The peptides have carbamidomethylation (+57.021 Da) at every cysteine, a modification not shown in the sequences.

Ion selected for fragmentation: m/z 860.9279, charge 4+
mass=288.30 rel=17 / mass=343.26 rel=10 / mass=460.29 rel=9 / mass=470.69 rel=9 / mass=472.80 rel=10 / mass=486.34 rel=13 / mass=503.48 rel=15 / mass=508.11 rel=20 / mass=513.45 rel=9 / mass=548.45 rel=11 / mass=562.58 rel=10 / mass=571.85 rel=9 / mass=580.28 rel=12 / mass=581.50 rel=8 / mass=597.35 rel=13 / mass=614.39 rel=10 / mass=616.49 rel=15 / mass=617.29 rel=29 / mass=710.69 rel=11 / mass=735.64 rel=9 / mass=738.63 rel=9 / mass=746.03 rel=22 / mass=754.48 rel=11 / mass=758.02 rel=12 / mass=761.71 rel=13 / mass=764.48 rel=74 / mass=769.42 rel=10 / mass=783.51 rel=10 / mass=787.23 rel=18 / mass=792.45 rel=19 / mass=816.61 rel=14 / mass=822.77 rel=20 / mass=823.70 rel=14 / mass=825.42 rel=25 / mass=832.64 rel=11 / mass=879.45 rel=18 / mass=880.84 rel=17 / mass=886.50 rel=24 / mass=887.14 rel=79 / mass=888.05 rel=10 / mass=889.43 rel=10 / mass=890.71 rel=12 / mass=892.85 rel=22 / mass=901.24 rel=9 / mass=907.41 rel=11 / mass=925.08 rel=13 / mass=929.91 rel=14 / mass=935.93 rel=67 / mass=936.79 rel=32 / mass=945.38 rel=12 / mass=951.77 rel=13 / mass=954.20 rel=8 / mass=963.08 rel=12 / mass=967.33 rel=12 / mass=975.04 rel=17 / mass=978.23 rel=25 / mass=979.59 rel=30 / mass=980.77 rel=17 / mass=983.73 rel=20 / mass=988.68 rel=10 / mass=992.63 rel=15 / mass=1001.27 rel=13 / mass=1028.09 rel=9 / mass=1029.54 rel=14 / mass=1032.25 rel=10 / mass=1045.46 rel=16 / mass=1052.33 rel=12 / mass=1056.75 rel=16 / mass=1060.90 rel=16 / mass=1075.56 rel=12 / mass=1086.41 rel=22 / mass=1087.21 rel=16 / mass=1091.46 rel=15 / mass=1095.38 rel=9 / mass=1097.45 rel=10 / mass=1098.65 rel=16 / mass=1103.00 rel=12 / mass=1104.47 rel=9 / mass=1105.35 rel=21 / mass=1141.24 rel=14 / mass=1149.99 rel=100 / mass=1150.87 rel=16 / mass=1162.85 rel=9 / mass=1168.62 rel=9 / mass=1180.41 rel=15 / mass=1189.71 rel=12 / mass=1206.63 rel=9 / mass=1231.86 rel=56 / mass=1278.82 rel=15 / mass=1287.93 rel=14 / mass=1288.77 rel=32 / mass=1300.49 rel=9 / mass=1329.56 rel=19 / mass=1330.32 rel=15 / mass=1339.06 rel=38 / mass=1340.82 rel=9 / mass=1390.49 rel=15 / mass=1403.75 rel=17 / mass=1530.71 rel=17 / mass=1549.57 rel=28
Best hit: GVDNTFADELVELSTALEHQEYITFLEDLK picked at isotope +1
Match confidence: 80%
Next best: GVDN[+0.9840]TFADELVELSTALEHQEYITFLEDLK [10%]
Source protein: Complement component 1 Q subcomponent-binding protein, mitochondrial (C1QBP, Q07021) | Protein positions: 247-276 | Neutral mass: 3439.682 Da (M+1 peak)
Annotation (best match):
* 1149.99 = b21++
* 764.48 = y6+
* 1231.86 = b22++
* 1339.06 = b24++
* 617.29 = y5+
* 925.08 = y15++
* 1075.56 = y18++
* 1189.71 = y20++

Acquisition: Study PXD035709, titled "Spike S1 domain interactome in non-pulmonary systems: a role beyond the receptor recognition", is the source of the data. Species of origin: Homo sapiens. Digestion was done with trypsin. Fragmentation by CID; spectra measured on LTQ. Fragment m/z values are accurate only to about 0.5.